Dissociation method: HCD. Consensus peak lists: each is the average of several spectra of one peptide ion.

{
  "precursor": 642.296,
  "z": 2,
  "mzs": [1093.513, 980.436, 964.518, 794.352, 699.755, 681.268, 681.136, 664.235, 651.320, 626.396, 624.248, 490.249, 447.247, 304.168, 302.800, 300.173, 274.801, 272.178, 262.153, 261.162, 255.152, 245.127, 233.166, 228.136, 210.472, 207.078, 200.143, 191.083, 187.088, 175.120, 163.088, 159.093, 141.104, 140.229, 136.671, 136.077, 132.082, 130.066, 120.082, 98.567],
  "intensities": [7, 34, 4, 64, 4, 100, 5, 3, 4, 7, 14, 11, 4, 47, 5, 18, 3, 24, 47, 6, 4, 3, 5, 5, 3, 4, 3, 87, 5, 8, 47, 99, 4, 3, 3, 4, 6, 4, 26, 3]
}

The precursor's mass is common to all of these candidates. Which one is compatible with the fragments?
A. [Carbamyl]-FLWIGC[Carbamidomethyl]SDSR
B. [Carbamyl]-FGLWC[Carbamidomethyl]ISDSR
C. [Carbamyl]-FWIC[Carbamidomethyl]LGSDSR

A, that is, [Carbamyl]-FLWIGC[Carbamidomethyl]SDSR. Counting the matched b and y ions gives 10 for A, 4 for B and 6 for C.

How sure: 99%
Identified fragments: immonium F (120.082) | immonium W (159.093) | a1 (163.088) | y1 (175.120) | b1 (191.083) | y2-NH3 (245.127) | y2 (262.153) | int(LW-CO) (272.178) | int(LW) (300.173) | b2 (304.168) | b3 (490.249) | y5 (624.248) | y6-NH3 (664.235) | y6 (681.268) | y7 (794.352) | y8 (980.436) | y9 (1093.513)